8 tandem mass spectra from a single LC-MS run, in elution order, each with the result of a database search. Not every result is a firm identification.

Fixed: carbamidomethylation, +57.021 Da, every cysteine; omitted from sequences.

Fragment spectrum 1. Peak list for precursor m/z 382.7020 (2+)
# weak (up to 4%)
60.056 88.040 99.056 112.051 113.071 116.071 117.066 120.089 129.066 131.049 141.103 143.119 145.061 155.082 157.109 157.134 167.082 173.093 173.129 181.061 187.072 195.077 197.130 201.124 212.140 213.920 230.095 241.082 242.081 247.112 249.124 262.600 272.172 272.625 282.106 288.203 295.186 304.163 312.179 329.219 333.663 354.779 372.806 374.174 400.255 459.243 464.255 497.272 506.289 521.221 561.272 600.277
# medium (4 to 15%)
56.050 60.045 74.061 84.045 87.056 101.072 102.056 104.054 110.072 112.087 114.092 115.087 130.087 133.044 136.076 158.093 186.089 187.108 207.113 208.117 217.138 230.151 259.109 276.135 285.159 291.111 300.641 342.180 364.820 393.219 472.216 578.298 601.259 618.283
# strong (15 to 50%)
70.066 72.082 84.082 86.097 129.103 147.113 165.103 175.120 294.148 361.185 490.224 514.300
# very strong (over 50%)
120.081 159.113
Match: SVNAVM(ox)K (85%)
Labelled peaks:
y1: 147.113
y2: 294.148
y3: 393.219
y4: 464.255
y5: 578.298
b2: 187.108
y1-H2O: 129.103
y1-NH3: 130.087
y2-CH4SO: 230.151
y3-CH4SO: 329.219
y4-CH4SO: 400.255
y5-CH4SO: 514.300
y5-NH3: 561.272
a1: 60.045
a2: 159.113
int. VNA: 285.159
imm(V): 72.082
imm(K-NH3): 84.082
imm(N): 87.056
imm(M): 104.054

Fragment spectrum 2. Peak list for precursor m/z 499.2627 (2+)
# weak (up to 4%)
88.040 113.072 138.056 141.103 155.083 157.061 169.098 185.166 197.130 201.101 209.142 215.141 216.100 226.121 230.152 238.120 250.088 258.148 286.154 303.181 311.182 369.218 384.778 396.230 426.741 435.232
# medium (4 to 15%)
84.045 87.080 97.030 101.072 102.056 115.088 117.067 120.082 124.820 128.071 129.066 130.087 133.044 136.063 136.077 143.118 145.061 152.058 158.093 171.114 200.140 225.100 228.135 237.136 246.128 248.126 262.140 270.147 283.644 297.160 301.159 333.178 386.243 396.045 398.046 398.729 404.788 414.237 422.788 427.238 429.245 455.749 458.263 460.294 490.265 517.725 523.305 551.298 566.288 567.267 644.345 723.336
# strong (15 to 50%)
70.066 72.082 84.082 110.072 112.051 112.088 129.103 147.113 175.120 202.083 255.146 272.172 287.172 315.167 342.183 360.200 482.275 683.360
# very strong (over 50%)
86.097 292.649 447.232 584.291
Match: SGGLVHSGGAR (99%)
Labelled peaks:
y1: 175.120
y3: 303.181
y4: 360.200
y5: 447.232
y6: 584.291
y6²⁺: 292.649
y7: 683.360
y7²⁺: 342.183
y8²⁺: 398.729
y9²⁺: 427.238
y10²⁺: 455.749
b2: 145.061
b3: 202.083
b4: 315.167
b5: 414.237
b6: 551.298
y1-NH3: 158.093
y3-NH3: 286.154
y6-NH3: 567.267
y6-H2O²⁺: 283.644
y7-H2O²⁺: 333.178
b4-H2O: 297.160
b5-H2O: 396.230
a2: 117.067
a4: 287.172
a5: 386.243
int. GA-CO: 101.072
int. GA: 129.066
int. GL-CO: 143.118
int. GL: 171.114
int. VH-CO: 209.142
int. HS: 225.100
int. GGL: 228.135
int. VH: 237.136
imm(V): 72.082
imm(L/I): 86.097
imm(H): 110.072
imm(R-NH3): 112.088

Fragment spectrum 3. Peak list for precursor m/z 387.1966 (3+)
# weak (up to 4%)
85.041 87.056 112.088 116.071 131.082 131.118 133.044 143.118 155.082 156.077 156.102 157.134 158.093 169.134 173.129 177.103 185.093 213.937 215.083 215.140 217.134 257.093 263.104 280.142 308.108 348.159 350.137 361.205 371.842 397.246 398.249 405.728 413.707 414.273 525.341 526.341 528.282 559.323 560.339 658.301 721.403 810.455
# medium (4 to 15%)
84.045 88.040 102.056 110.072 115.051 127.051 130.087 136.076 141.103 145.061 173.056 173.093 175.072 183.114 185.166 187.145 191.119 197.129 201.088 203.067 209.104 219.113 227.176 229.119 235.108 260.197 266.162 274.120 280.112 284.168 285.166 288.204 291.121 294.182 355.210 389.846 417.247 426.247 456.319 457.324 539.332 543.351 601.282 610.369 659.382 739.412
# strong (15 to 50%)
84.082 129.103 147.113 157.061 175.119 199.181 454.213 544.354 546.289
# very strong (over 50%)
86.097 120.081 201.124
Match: SN(deam)FAEALAAHK (98%)
Labelled peaks:
y1: 147.113
y3: 355.210
y4: 426.247
y5: 539.332
y6: 610.369
y7: 739.412
y8: 810.455
y8²⁺: 405.728
b2: 203.067
b3: 350.137
y1-H2O: 129.103
y1-NH3: 130.087
y2-H2O: 266.162
y7-H2O: 721.403
y7-H2O²⁺: 361.205
a2: 175.072
int. AAH: 280.142
int. FAE: 348.159
imm(E-H2O): 84.045
imm(K-NH3): 84.082
imm(L/I): 86.097
imm(E): 102.056
imm(H): 110.072
imm(F): 120.081

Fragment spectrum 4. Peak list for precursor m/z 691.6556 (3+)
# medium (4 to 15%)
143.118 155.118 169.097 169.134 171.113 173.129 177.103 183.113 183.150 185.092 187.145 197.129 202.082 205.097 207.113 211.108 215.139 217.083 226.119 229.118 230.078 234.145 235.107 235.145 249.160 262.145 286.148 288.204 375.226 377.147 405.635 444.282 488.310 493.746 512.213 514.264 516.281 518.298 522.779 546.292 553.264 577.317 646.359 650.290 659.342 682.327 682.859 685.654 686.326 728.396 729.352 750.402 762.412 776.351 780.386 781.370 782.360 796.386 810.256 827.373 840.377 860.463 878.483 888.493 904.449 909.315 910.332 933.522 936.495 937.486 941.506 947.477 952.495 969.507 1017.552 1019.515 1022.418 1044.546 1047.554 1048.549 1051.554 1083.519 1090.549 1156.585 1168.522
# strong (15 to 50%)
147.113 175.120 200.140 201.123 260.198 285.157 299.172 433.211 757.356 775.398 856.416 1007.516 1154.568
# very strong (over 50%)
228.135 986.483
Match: ERVEAGDVIYIEANSGAVK, carrying an iron(III) ion in place of three protons (+52.911 Da) at an undetermined site (40%)
Labelled peaks:
y1: 147.113
y7: 646.359
y8: 775.398
y9: 888.493
y10: 1051.554
b2: 286.148
b4: 514.264
b7: 810.256
b7²⁺: 405.635
b8: 909.315
b9: 1022.418
prec-H2O³⁺: 685.654

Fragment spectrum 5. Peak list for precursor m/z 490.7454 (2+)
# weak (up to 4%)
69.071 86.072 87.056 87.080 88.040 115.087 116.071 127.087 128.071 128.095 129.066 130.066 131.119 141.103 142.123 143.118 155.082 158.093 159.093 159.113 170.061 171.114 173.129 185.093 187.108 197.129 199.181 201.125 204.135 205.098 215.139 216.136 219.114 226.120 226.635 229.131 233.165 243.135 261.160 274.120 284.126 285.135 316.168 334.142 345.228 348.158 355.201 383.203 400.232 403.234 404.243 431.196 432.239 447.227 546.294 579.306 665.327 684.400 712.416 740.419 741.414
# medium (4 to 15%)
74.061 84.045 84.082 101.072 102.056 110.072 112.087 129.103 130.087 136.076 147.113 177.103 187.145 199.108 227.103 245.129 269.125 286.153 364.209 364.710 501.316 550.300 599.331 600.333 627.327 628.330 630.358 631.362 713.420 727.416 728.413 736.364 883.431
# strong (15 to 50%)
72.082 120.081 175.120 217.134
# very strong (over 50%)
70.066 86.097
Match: PFADFIDR (80%)
Labelled peaks:
y1: 175.120
y3: 403.234
y4: 550.300
y5: 665.327
y6: 736.364
y7: 883.431
b2: 245.129
b3: 316.168
b4: 431.196
y1-NH3: 158.093
a2: 217.134
int. FA: 219.114
int. FI-CO: 233.165
int. FI: 261.160
int. FAD: 334.142
int. ADFI: 447.227
imm(P): 70.066
imm(L/I): 86.097
imm(D): 88.040
imm(R-NH3): 112.087
imm(F): 120.081

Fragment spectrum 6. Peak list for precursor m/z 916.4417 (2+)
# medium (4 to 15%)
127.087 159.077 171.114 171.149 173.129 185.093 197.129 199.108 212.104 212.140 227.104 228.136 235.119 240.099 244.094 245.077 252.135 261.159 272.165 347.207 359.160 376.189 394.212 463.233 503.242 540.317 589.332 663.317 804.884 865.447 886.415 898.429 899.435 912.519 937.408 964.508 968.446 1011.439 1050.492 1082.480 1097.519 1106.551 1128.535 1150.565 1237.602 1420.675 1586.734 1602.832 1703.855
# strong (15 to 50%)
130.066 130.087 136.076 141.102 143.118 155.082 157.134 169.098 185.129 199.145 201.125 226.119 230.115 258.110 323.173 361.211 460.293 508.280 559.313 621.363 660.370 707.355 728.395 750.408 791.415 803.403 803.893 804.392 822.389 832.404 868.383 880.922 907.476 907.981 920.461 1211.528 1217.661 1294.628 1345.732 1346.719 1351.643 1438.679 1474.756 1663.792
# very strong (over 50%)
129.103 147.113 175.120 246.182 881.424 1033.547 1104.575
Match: APGPASGGSGEVDELFDVK (99%)
Labelled peaks:
y1: 147.113
y2: 246.182
y3: 361.211
y4: 508.280
y5: 621.363
y6: 750.408
y7: 865.447
y8: 964.508
y10: 1150.565
y11: 1237.602
y12: 1294.628
y13: 1351.643
y14: 1438.679
y16²⁺: 803.893
y17: 1663.792
y17²⁺: 832.404
y18²⁺: 880.922
b2: 169.098
b3: 226.119
b4: 323.173
b5: 394.212
b11: 868.383
b13: 1082.480
b14: 1211.528
y1-H2O: 129.103
y1-NH3: 130.087
y14-H2O: 1420.675
b6-H2O: 463.233
a2: 141.102
int. PGP: 252.135
int. LFD: 376.189
y16²⁺ 13C: 804.392
y18²⁺ 13C: 881.424

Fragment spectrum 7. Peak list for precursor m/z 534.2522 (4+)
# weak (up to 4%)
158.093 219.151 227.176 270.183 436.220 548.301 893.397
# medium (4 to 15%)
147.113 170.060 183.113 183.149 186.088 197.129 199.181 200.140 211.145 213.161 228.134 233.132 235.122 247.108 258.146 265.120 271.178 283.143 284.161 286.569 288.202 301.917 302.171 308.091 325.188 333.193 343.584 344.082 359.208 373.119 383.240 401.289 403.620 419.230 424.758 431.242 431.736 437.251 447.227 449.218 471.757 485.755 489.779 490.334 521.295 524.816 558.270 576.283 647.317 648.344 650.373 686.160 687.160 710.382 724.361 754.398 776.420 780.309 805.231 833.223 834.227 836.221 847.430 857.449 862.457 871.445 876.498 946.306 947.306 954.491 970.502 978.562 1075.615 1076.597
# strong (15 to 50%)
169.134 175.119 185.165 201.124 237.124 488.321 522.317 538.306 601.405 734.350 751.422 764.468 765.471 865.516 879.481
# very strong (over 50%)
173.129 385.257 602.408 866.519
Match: M(ox)IPCDFLIPVQTQHPIR plus an iron(III) ion in place of three protons (+52.911 Da), site not determined (90%)
Labelled peaks:
y1: 175.119
y2: 288.202
y3: 385.257
y4: 522.317
y5: 650.373
y6: 751.422
y7: 879.481
y8: 978.562
y8²⁺: 489.779
y9: 1075.615
y9²⁺: 538.306
y9³⁺: 359.208
b5: 686.160
b6: 833.223
b7: 946.306
y1-NH3: 158.093
y2-NH3: 271.178
y7-NH3: 862.457
y7-H2O²⁺: 431.242
y7-NH3²⁺: 431.736
b2-CH4SO: 197.129
a2: 233.132
a6: 805.231
int. PVQ: 325.188
b7 13C: 947.306

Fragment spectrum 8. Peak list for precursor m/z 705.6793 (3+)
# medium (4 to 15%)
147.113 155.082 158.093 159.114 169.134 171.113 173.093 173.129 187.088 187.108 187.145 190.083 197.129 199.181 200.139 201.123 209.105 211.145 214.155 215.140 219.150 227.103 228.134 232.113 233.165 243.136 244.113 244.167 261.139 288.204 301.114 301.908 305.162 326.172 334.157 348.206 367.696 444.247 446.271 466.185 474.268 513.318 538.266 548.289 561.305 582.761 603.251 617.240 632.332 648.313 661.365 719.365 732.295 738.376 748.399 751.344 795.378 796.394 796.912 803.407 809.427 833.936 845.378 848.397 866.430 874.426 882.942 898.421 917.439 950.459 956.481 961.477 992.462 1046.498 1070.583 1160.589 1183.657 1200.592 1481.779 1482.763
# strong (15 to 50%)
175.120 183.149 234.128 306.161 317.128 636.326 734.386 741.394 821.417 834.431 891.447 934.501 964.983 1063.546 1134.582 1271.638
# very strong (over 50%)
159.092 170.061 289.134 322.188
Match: WFN(deam)GQPIHAELSPVTDFR (95%)
Labelled peaks:
y1: 175.120
y2: 322.188
y4: 538.266
y6: 734.386
y6²⁺: 367.696
y7: 821.417
y8: 934.501
y9: 1063.546
y10: 1134.582
y11: 1271.638
y11²⁺: 636.326
y13: 1481.779
y13²⁺: 741.394
y15²⁺: 833.936
y16²⁺: 891.447
y17²⁺: 964.983
b2: 334.157
y1-NH3: 158.093
y2-NH3: 305.162
y7-H2O: 803.407
y14-NH3²⁺: 796.912
y16-NH3²⁺: 882.942
b5-NH3: 617.240
b10-NH3²⁺: 582.761
a2: 306.161
int. PV-CO: 169.134
int. LS-CO: 173.129
int. PI-CO: 183.149
int. PV: 197.129
int. LS: 201.123
int. HA: 209.105
int. PI: 211.145
int. EL-CO: 215.140
int. EL: 243.136
int. N(deam)GQ: 301.114
int. PIH: 348.206
int. PIHAEL: 661.365
imm(W): 159.092
y15²⁺ 13C: 834.431

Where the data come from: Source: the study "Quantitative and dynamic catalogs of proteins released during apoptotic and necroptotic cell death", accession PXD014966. The biological material was derived from Homo sapiens. Recorded for this sample: time: 3 h; method: label-free. Digestion protease: trypsin. The spectra were recorded with HCD fragmentation.